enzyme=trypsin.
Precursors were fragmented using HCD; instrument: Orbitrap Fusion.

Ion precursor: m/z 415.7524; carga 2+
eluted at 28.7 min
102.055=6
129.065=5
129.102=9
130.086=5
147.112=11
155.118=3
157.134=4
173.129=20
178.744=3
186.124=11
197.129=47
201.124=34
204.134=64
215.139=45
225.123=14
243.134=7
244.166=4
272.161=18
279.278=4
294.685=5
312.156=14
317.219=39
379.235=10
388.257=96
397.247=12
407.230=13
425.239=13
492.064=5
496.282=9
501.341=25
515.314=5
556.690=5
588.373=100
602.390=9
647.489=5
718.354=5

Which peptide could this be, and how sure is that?
ELSLALGK (prob. 0.99)

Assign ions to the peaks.
a1 = 102.055; y1-H2O = 129.102; y1-NH3 = 130.086; y1 = 147.112; int(LS-CO) = 173.129; y2-H2O = 186.124; int(LS) = 201.124; y2 = 204.134; a2 = 215.139; b2-H2O = 225.123; b2 = 243.134; int(SLA) = 272.161; b3-H2O = 312.156; y3 = 317.219; y4 = 388.257; b4-H2O = 425.239; b5-H2O = 496.282; y5 = 501.341; y6 = 588.373

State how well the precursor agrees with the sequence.
The expected m/z is 415.7527, making the error -0.8 ppm.

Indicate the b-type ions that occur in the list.
b2.

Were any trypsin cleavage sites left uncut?
It has none.

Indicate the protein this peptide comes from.
Acyl-CoA dehydrogenase (mmgC4, A0A0D8FS98), residues 54 to 61.